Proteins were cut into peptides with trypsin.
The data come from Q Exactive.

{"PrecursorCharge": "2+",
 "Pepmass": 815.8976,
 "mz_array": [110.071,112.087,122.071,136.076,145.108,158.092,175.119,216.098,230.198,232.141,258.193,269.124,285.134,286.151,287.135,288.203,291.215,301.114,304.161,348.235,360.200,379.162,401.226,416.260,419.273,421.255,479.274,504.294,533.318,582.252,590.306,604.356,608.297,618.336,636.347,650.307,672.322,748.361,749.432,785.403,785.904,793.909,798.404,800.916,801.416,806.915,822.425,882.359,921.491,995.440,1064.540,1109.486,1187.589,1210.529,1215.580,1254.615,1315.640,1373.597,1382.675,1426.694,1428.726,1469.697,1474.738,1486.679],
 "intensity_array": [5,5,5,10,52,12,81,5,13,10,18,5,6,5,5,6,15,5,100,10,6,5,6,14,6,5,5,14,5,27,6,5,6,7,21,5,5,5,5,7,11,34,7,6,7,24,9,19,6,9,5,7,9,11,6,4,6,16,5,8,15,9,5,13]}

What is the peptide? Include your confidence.
[+144.1021]-IYTNIGQDYDER
P(correct): 0.99
Not ruled out: nothing close

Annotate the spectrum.
ion	m/z
Imm-R-NH3	112.09
Imm-Y	136.08
whole tag	145.11
y1-NH3	158.09
y1	175.12
int. TN	216.10
a1	230.20
b1	258.19
y2-H2O	286.15
y2-NH3	287.14
int. GQD	301.11
y2	304.16
int. YTN	379.16
b2	421.26
b3-H2O	504.29
y4	582.25
b4-H2O	618.34
b4	636.35
b5	749.43
y7	882.36
y8	995.44
y9	1109.49
y10	1210.53
y11	1373.60

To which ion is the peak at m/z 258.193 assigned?
The peak at m/z 258.193 is the ion b1, which here means the first residue (I), charge 1+.

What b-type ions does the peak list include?
b1, b2, b4 and b5.